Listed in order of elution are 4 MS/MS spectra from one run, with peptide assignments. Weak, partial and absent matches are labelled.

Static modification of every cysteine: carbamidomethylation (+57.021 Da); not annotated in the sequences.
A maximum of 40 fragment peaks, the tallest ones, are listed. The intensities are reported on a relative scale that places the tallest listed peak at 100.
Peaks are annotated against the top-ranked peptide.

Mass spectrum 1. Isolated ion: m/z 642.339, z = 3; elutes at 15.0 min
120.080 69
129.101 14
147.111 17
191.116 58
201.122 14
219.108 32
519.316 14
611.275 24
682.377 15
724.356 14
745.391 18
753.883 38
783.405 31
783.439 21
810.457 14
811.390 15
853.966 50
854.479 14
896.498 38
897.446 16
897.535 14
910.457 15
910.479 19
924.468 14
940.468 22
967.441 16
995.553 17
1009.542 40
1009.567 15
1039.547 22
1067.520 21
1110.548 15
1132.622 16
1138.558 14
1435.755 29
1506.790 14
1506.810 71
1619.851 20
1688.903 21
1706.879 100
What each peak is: 147.111 y1 +K, 519.316 y5, 682.377 y6 +Y, 783.439 y7 +T, 896.498 y8 +L, 1132.622 y10 +HV, 1435.755 y13 +STD, 1506.790 y14 +A, 753.883 y14 2+, 1619.851 y15 +I, 1706.879 y16 +S, 853.966 y16 2+, 129.101 y1-H2O, 745.391 y14-NH3 2+, 1688.903 y16-H2O, 191.116 a2, 201.122 int SI, 120.080 F immonium
Suggested sequence: AFSIASTDHVLTYGTTLK, 85%; or AFSIASTDHVLTYGTTIK, 10%
Mass alone cannot separate the I and L versions.
PTMs: none
Intensity explained: 55%
Order taken from the database: A1-F2, S6-D8, H9-V10, G14-L17

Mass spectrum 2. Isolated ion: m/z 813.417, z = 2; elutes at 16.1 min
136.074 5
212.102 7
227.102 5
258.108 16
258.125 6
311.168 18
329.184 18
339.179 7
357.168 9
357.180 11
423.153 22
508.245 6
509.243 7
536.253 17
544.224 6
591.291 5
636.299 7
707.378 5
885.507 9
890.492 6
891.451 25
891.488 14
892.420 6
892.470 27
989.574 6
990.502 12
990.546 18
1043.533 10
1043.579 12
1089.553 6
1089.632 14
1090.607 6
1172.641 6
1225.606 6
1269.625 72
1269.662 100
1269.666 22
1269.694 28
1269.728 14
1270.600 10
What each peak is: none
Suggested sequence: unknown

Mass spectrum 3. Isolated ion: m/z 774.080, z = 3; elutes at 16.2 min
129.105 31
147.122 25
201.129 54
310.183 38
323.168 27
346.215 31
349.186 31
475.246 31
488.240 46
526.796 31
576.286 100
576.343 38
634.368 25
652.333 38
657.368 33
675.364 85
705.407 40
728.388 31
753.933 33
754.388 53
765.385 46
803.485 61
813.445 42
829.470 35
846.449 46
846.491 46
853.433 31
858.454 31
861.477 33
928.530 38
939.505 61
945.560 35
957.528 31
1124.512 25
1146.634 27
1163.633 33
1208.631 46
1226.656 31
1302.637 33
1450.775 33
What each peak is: none
Suggested sequence: unassigned

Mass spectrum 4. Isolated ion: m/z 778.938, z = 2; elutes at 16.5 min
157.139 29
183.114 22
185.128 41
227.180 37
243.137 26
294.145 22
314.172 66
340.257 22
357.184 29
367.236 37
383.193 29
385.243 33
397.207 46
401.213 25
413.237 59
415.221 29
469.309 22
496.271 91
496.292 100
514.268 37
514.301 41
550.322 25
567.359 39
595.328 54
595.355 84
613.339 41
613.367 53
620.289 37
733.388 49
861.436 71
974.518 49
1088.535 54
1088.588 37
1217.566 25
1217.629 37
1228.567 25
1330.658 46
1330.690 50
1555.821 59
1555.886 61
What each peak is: 620.289 y5, 733.388 y6 +L, 861.436 y7 +Q, 974.518 y8 +L, 1217.629 y10 +EN, 1330.690 y11 +L, 227.180 b2 +LI, 340.257 b3 +L, 469.309 b4 +E
Suggested sequence: LILENLQLQMGER, 90%
PTMs: none
Intensity explained: 21%
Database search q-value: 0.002
Order taken from the database: Q9-R13

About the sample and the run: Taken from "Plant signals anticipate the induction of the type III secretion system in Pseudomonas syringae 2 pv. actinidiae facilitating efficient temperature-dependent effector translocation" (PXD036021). The sample derives from Pseudomonas syringae. Secretome of Pseudomonas syringae pv. actinidiae biovar 3 was compared after 24 h in hrp-inducing minimal medium with or without kiwifruit or tomato leaf extract. The study asks how plant signals and temperature affect type III secretion and protein secretion. The proteins had been digested by trypsin. Acquisition was done on TripleTOF 5600.